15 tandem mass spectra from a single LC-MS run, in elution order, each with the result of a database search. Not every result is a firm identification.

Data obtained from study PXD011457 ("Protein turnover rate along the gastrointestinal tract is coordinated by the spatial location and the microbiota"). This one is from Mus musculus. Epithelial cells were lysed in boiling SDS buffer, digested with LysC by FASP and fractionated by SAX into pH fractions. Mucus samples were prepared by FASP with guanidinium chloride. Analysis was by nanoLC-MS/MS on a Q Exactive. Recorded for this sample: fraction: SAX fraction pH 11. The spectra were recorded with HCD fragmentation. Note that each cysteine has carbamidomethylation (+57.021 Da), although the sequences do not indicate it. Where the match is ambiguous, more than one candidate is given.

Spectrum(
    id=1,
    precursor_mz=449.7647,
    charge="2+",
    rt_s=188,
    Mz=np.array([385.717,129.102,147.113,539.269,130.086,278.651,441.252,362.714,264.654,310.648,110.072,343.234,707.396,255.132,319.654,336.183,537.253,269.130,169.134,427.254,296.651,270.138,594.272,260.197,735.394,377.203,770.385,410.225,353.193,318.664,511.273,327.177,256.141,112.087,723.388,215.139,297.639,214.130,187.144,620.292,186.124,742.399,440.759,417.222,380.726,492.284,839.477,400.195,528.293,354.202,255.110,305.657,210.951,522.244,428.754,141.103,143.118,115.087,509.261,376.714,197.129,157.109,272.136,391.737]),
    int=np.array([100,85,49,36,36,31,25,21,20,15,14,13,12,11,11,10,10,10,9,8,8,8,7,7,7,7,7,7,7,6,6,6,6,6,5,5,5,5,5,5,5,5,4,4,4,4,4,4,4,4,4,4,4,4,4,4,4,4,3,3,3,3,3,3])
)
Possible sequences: none found

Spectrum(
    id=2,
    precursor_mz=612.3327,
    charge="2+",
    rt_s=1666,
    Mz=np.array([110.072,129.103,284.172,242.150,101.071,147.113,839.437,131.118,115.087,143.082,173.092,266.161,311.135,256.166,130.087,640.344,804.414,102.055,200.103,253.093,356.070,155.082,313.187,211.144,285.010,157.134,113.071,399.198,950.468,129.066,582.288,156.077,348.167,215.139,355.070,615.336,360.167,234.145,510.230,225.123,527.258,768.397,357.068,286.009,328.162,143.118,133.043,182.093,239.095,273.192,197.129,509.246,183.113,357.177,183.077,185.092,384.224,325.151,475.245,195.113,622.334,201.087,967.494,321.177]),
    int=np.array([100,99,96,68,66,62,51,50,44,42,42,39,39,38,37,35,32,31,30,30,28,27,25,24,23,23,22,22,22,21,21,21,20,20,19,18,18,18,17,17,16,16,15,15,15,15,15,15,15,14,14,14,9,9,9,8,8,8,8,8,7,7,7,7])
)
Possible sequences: no reliable match

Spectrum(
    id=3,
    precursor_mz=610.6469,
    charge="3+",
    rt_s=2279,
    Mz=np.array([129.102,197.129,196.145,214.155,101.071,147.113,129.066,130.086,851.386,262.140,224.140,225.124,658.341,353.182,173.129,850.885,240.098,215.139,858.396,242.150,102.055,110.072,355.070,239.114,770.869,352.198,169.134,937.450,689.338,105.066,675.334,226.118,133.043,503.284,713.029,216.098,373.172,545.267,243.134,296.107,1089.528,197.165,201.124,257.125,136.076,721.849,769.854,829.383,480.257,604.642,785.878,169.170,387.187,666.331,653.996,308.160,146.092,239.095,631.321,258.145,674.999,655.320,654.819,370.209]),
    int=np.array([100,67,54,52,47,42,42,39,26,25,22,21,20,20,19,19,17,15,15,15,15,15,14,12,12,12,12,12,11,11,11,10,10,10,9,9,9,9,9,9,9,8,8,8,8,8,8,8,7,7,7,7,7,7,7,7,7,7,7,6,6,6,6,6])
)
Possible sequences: no confident match

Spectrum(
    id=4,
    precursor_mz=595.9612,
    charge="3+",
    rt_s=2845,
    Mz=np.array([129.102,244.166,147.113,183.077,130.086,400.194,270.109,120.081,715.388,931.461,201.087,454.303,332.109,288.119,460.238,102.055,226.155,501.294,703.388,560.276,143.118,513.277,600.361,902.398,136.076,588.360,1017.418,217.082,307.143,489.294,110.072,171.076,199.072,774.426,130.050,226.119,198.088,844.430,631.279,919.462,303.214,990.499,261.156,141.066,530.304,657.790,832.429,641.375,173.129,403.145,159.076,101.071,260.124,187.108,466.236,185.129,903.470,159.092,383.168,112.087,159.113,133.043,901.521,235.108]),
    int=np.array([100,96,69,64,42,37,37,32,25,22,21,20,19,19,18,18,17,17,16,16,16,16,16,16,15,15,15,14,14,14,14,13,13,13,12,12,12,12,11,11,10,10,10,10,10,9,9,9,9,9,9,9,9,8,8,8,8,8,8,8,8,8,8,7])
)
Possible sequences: no confident match

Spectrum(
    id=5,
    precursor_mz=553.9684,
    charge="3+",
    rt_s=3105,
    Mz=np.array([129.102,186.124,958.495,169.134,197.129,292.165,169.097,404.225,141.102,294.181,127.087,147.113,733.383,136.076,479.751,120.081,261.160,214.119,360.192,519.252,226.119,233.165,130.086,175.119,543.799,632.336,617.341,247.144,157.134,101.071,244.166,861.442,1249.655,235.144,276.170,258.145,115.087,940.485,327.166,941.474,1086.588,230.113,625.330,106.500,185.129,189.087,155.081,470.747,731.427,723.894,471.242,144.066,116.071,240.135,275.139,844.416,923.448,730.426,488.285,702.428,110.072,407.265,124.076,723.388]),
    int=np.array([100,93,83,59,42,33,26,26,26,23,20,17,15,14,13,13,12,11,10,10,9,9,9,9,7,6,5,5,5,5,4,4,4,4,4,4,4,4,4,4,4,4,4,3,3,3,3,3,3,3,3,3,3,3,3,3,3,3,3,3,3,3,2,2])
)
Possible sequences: not identified
Seems to contain ions of: NVPVYKPQTLDTQR (3+), giving y1 175.119, b2 214.119, y3 404.225, y4 519.252, y5 632.336, y6 733.383, y7 861.442, y8 958.495, y9 1086.588, y10 1249.655

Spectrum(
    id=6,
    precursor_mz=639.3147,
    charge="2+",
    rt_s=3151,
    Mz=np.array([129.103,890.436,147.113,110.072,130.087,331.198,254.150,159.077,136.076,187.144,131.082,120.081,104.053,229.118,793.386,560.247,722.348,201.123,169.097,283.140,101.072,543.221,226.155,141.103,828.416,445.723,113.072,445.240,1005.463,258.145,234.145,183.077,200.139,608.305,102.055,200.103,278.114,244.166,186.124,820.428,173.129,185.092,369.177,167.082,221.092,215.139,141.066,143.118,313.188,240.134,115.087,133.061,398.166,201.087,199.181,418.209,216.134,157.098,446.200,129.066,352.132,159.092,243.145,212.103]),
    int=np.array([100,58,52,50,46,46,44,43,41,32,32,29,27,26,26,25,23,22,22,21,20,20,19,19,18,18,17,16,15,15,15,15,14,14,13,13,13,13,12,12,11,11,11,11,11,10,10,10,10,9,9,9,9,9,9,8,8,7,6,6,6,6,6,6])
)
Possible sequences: not identified

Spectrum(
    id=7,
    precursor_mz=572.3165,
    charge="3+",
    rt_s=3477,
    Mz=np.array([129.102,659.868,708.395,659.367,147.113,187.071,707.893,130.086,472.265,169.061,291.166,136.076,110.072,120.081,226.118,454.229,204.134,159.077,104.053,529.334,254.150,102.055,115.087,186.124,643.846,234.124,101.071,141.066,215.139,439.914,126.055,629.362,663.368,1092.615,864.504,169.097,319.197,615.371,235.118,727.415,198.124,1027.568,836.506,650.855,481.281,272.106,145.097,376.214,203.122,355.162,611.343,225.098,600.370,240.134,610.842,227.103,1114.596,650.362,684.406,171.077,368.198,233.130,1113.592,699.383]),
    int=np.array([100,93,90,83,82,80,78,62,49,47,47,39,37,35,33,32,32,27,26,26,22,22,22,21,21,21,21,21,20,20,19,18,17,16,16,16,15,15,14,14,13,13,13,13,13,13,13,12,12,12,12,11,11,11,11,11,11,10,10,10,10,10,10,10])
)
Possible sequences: no confident match

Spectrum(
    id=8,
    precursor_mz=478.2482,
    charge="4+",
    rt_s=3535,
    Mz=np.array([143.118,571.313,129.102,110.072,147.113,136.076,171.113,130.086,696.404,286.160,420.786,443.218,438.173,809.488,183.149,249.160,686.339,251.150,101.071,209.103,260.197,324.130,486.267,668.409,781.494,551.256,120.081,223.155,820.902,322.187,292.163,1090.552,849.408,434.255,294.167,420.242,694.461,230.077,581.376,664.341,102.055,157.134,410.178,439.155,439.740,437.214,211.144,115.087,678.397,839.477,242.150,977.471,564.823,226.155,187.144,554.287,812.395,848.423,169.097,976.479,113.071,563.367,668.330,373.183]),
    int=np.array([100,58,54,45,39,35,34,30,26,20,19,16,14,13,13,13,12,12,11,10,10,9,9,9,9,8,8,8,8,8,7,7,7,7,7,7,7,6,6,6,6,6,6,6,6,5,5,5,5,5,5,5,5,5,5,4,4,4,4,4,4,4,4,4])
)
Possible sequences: no confident match

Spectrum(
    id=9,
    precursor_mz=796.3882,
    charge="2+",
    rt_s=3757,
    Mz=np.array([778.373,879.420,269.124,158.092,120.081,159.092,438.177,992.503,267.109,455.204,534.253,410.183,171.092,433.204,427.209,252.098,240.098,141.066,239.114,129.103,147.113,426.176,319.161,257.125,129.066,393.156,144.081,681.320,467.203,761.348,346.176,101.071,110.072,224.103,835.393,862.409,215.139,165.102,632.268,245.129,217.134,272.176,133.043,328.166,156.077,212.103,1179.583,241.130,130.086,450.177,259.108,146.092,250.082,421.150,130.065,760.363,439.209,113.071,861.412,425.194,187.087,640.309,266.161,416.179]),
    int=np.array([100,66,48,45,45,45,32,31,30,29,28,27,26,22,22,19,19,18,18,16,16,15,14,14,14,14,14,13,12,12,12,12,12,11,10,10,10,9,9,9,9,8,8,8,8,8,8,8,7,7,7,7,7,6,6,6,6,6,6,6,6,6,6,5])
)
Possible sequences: unassigned

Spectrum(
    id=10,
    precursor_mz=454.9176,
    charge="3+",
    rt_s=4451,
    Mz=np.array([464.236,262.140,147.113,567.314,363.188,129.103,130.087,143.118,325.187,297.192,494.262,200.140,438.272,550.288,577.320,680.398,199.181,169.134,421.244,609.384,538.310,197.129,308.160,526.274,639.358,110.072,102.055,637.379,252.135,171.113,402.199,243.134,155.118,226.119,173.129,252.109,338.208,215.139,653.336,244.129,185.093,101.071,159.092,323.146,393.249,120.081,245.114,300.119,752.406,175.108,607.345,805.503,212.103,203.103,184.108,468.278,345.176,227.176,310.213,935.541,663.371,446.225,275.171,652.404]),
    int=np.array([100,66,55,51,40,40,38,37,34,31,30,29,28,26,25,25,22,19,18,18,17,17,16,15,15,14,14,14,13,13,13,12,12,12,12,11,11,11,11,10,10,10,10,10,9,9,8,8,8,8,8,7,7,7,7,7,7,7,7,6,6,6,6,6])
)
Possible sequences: not identified

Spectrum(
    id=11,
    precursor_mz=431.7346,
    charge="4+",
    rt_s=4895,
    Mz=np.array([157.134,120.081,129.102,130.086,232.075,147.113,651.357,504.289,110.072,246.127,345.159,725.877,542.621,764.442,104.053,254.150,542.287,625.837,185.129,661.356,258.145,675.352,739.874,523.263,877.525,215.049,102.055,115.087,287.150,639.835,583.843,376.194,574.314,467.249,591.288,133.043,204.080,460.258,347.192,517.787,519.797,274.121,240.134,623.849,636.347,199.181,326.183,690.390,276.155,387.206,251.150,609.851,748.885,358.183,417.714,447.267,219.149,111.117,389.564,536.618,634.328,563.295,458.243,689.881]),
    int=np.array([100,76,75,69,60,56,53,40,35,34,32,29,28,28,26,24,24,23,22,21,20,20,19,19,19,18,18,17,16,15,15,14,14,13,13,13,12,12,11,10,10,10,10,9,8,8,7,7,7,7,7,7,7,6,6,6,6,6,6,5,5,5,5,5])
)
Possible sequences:
- VFRASESRILSMAEK: 0.99
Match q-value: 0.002
Source protein: Transport and Golgi organization protein 1 homolog (Mia3, Q8BI84)
Residues: 959-973
Residues the ladder does not order: F2-E6, S7-R8, I9-S11
What each peak is:
102.055	imm(E)
104.053	imm(M)
120.081	imm(F)
129.102	y1-H2O
130.086	y1-NH3
147.113	y1
219.149	a2
258.145	y2-H2O
276.155	y2
347.192	y3
458.243	b8-H2O²⁺
467.249	b8²⁺
517.787	y9²⁺
542.287	y14³⁺
542.621	y14³⁺ iso1
623.849	b11²⁺

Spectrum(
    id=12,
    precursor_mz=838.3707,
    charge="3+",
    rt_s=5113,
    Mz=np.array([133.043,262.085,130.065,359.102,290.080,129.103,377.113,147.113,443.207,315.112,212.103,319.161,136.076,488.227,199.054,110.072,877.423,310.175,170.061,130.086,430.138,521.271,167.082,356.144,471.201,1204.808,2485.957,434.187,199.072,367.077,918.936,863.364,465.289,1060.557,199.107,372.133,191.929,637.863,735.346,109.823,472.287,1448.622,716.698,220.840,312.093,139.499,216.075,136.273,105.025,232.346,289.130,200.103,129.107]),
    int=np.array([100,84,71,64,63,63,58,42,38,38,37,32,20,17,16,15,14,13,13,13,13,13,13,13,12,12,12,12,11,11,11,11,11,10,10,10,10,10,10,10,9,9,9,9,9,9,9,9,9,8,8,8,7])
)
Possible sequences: no reliable match

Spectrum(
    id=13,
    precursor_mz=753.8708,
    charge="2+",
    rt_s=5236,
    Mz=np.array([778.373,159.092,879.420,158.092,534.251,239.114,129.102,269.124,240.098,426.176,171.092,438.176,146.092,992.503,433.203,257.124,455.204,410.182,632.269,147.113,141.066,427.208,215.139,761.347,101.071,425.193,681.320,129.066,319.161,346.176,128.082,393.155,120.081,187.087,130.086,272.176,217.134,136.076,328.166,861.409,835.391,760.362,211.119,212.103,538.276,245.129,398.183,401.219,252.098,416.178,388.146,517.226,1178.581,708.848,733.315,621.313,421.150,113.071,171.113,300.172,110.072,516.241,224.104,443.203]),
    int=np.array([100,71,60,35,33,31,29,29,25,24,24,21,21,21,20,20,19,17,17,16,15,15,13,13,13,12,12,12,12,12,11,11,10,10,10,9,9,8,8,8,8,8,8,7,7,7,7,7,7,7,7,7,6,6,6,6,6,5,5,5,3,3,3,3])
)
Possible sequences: not identified

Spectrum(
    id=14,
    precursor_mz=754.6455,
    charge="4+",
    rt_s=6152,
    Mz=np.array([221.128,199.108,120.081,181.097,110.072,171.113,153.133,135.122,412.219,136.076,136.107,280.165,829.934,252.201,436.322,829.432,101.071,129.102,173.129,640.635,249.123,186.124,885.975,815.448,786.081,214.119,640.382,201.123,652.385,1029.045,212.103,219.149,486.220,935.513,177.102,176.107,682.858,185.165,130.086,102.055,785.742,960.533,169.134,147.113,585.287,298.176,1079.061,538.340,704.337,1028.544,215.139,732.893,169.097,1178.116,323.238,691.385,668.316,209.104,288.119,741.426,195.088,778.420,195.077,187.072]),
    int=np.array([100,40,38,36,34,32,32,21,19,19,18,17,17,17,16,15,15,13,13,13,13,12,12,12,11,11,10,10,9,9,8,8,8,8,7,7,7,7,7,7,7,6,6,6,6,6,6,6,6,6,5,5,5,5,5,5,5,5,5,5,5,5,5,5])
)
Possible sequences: none found

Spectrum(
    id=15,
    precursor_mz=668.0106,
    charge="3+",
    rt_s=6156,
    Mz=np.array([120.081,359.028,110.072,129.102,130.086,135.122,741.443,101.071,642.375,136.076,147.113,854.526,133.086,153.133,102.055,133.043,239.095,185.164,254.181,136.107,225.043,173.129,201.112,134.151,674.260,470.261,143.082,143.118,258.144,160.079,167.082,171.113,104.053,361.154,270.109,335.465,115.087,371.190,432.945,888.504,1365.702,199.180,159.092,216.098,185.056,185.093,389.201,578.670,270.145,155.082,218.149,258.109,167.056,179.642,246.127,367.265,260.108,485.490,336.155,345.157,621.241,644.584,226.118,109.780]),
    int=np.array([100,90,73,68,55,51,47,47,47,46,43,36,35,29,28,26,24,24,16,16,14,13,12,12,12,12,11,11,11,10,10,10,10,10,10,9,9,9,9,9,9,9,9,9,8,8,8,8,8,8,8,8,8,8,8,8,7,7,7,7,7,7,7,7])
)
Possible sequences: none found